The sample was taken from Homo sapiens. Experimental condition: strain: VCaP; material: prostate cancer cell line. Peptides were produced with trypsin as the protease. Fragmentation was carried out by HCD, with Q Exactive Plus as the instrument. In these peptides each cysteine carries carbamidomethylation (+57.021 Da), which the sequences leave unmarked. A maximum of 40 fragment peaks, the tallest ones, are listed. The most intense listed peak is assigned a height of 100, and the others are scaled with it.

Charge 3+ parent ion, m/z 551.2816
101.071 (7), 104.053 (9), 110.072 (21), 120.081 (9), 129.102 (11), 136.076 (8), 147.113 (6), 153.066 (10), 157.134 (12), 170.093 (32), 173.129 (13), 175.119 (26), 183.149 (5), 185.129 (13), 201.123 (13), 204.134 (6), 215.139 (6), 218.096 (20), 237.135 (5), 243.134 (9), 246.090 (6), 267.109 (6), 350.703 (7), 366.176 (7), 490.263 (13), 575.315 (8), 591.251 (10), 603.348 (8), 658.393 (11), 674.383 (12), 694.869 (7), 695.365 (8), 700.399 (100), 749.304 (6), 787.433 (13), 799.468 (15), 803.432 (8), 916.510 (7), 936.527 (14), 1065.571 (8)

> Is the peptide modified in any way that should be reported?
No modifications to list.

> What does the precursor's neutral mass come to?
The neutral mass is 1650.823 Da, from (m/z − 1.00728) × 3.

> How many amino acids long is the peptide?
Its length is 14 residues.

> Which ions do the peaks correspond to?
ion	m/z
y1 +R	175.119
y4 +SLD	490.263
y5 +L	603.348
y6 +P	700.399
y6++	350.703
y7 +V	799.468
y8 +H	936.527
y9 +E	1065.571
b2 +NM	246.090
y12-H2O++	694.869
y12-NH3++	695.365
a2	218.096
LS-CO internal	173.129
LS internal	201.123
HV internal	237.135
EH internal	267.109
VEH internal	366.176
imm(Q)	101.071
imm(M)	104.053
imm(H)	110.072

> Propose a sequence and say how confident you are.
NMQNVEHVPLSLDR
How sure: 99%
Likely co-fragmented peptide: ALLEVVQSGGK (2+), giving y1 147.113, b2 185.129, y2 204.134, y6 575.315, y7 674.383, y8 803.432, y9 916.510